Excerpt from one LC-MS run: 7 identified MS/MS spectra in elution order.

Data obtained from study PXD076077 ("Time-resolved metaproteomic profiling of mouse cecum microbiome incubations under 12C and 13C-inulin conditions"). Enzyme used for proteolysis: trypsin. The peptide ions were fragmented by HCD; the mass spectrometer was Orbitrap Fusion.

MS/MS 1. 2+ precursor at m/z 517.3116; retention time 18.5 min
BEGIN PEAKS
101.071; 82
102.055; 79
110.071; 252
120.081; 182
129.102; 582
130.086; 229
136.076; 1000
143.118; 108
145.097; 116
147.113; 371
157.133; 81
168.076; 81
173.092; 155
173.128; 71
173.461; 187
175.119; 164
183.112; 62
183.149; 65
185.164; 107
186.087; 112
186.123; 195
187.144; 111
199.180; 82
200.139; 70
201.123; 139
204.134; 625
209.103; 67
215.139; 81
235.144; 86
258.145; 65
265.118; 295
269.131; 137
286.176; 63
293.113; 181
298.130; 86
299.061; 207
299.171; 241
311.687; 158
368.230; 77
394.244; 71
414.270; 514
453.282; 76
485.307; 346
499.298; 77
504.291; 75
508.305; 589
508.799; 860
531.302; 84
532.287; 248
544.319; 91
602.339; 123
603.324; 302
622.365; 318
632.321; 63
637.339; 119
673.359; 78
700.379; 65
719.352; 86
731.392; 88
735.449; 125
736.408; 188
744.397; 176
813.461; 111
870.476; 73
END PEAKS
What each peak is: 147.11 y1; 204.13 y2; 414.27 y4; 485.31 y5; 622.37 y6; 311.69 y6^2; 735.45 y7; 368.23 y7^2; 453.28 y9^2; 186.09 b2; 299.17 b3; 129.10 y1-H2O; 130.09 y1-NH3; 186.12 y2-H2O; 168.08 b2-H2O; 394.24 b4-H2O; 531.30 b5-H2O; 532.29 b5-NH3; 602.34 b6-H2O; 603.32 b6-NH3; 700.38 b7-NH3; 813.46 b8-NH3; 870.48 b9-NH3; 101.07 a1; 508.31 prec-H2O^2; 508.80 prec-NH3^2; 209.10 int. HA; 110.07 imm(H)
Peptide call: QGLIHAPIGK, confident
Elemental formula: C47H80N14O12; Neutral mass: 1032.609 Da

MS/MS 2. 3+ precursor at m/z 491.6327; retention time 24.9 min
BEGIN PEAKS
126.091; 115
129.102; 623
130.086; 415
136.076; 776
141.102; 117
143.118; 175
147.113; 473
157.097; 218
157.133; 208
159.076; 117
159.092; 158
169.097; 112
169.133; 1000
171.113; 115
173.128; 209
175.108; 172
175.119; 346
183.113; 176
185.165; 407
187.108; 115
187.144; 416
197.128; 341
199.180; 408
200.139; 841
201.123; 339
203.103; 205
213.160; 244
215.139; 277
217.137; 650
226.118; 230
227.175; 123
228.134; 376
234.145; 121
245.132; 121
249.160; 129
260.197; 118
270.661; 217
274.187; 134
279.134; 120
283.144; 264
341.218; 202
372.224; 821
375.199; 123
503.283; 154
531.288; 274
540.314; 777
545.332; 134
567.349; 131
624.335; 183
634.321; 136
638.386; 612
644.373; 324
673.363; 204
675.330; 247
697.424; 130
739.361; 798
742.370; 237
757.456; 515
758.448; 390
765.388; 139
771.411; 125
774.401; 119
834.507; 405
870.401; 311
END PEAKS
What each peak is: 147.11 y1; 372.22 y3; 540.31 y5; 270.66 y5^2; 567.35 b5; 638.39 b6; 834.51 b8; 129.10 y1-H2O; 130.09 y1-NH3
Peptide call: KVEPIAPVVPAPQK, probable
Elemental formula: C69H117N17O18; Neutral mass: 1471.876 Da

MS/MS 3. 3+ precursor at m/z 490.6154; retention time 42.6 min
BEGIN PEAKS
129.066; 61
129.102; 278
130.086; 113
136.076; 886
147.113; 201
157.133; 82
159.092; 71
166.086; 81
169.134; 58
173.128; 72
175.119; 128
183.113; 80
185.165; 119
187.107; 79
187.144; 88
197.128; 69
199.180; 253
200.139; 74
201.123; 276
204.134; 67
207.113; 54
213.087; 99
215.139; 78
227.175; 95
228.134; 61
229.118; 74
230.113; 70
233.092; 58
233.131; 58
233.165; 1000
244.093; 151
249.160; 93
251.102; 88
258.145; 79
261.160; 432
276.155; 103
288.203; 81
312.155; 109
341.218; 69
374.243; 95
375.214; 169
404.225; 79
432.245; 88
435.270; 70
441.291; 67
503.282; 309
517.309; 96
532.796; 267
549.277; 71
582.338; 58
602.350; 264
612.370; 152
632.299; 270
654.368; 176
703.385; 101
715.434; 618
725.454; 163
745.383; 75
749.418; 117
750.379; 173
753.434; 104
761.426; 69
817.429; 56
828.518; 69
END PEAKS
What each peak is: 147.11 y1; 204.13 y2; 632.30 y7; 745.38 y8; 612.37 b6; 725.45 b7; 129.10 y1-H2O; 130.09 y1-NH3; 187.11 y2-NH3; 258.15 y3-NH3
Peptide call: KGEILALIGENGAGK, probable
Elemental formula: C64H112N18O21; Neutral mass: 1468.824 Da

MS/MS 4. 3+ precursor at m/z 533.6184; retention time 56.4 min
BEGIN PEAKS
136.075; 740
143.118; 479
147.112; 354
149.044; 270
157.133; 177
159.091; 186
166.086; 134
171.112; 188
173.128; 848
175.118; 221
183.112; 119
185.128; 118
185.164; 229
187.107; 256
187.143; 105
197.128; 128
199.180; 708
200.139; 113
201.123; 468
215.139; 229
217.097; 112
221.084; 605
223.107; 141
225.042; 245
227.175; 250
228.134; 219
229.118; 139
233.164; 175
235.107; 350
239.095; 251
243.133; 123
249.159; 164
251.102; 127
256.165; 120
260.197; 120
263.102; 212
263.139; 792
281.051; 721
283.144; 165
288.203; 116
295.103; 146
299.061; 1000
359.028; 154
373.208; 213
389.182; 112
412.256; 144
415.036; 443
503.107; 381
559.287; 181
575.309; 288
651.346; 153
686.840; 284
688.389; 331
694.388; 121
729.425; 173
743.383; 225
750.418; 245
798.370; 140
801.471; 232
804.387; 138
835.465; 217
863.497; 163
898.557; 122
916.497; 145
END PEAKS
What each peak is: 147.11 y1; 373.21 y3; 187.11 y3^2; 559.29 y4; 686.84 y11^2; 743.38 y12^2; 227.18 b2; 199.18 a2; 159.09 imm(W)
Peptide call: LLNDLDKLDWPEK, probable
Elemental formula: C73H115N17O23; Neutral mass: 1597.833 Da

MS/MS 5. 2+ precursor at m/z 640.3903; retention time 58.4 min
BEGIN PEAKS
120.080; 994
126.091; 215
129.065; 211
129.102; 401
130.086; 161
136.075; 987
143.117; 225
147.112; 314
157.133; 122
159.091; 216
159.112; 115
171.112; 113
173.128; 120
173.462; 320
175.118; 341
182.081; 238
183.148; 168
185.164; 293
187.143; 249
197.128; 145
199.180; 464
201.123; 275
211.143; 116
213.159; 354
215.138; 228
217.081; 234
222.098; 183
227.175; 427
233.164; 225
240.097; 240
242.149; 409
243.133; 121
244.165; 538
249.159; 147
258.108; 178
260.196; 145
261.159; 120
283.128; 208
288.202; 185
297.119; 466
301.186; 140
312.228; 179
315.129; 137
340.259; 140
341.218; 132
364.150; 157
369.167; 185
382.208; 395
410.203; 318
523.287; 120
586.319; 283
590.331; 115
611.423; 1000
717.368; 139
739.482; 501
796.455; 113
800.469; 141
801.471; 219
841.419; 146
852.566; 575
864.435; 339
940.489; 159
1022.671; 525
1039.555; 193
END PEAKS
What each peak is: 175.12 y1; 288.20 y2; 611.42 y5; 739.48 y6; 852.57 y7; 1022.67 y9; 258.11 b2; 315.13 b3; 240.10 b2-H2O; 297.12 b3-H2O; 410.20 b4-H2O; 523.29 b5-H2O; 340.26 int. IIL
Peptide call: EQGLLQPIILR, confident
Elemental formula: C58H102N16O16; Neutral mass: 1278.766 Da

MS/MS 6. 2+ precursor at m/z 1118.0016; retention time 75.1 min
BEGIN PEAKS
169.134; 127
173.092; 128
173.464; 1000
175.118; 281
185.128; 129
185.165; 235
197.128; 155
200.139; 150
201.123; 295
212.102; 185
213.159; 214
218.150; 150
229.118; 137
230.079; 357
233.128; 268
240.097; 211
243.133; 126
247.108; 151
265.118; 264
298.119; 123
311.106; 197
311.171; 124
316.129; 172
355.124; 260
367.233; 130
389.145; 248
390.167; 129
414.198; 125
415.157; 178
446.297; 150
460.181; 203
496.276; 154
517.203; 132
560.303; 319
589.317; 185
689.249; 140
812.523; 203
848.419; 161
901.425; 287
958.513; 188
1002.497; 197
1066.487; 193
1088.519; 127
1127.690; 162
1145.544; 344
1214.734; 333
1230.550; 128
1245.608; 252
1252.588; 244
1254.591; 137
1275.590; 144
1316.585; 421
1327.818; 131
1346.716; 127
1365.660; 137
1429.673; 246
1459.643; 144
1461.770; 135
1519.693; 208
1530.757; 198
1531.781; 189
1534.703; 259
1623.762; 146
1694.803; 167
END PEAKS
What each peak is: 218.15 y2; 589.32 y5; 848.42 y7; 1066.49 y9; 1316.59 y11; 1429.67 y12; 200.14 y2-H2O; 201.12 y2-NH3; 1002.50 y9-CH4SO; 1252.59 y11-CH4SO; 389.15 b4-H2O; 460.18 b5-H2O; 517.20 b6-H2O; 689.25 b8-H2O; 265.12 a2; 230.08 int. GGD
Peptide call: EYGGAGGDVLSYAM[Oxidation]C[Carbamidomethyl]VEELAK, probable
Elemental formula: C95H147N23O35S2; Neutral mass: 2233.989 Da

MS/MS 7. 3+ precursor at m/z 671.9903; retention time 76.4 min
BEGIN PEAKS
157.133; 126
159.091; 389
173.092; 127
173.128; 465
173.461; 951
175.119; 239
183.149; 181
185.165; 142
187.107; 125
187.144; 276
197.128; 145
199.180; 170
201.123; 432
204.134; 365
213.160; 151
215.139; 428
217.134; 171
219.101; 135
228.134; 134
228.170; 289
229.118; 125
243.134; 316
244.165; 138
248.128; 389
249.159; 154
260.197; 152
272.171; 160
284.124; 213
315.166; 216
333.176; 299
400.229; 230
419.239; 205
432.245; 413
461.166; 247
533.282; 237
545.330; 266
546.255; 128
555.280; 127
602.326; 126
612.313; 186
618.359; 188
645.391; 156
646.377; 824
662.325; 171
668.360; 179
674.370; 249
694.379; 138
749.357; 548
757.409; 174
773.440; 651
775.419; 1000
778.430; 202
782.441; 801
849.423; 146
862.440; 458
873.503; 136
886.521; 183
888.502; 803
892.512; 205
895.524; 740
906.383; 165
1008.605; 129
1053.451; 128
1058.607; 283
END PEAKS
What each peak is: 175.12 y1; 272.17 y2; 533.28 y4; 662.33 y5; 749.36 y6; 862.44 y7; 906.38 b7; 1053.45 b8
Peptide call: YQDQEIEFVISEFNPR, probable
Elemental formula: C91H132N22O30; Neutral mass: 2012.949 Da